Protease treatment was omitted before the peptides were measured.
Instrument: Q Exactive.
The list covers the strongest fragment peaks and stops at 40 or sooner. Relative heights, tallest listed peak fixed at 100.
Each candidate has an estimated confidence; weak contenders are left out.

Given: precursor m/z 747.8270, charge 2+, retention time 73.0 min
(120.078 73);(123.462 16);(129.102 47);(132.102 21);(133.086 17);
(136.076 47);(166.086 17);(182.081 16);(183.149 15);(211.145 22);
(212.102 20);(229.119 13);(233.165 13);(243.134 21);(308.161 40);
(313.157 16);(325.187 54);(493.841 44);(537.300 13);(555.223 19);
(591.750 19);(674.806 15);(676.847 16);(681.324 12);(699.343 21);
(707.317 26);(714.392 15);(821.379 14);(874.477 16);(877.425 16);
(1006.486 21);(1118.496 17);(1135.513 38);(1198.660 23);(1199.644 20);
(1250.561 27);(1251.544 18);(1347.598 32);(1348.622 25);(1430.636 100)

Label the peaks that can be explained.
Imm-F	120.078
y8	1135.513
y10	1347.598
y9	1250.561
y7	1006.486
b9^2	591.750
y8-17	1118.496
y1	166.086
y6	877.425
y2	313.157

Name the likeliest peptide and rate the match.
M(+15.99)PDEEFRFNFF, confident